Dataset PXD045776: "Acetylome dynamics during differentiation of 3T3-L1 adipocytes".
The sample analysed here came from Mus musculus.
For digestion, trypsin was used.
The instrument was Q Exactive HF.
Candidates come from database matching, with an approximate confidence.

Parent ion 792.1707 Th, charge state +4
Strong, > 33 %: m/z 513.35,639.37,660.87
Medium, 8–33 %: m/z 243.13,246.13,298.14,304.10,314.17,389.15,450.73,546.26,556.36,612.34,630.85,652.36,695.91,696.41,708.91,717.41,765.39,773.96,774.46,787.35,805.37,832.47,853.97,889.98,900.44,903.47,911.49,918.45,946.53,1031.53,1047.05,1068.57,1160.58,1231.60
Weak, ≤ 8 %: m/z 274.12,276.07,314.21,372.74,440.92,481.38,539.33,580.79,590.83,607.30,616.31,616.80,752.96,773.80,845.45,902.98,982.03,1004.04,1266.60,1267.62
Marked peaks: [(243.13, "internal LE"), (246.13, "internal C(+57.02)I-CO"), (274.12, "internal C(+57.02)I"), (314.17, "internal LEA"), (389.15, "internal LDC(+57.02)"), (440.92, "y11 3+"), (450.73, "b10-H2O 2+"), (539.33, "y4-NH3"), (546.26, "b6"), (556.36, "y4"), (580.79, "b12 2+"), (607.30, "b13-H2O 2+"), (612.34, "y10 2+"), (616.31, "b13 2+"), (652.36, "y11-NH3 2+"), (660.87, "y11 2+"), (708.91, "y12-NH3 2+"), (717.41, "y12 2+"), (773.96, "y13 2+"), (774.46, "y13 2+ isotope"), (787.35, "b9-H2O"), (805.37, "b9"), (845.45, "y14-NH3 2+"), (853.97, "y14 2+"), (900.44, "b10-H2O"), (902.98, "y15-NH3 2+"), (911.49, "y15 2+"), (918.45, "b10"), (1031.53, "b11"), (1160.58, "b12"), (1231.60, "b13")]
Call: KDGSASGTTLLEALDC(+57.02)ILPPTRPTDK(+43.01)PLR
Reliability: 35%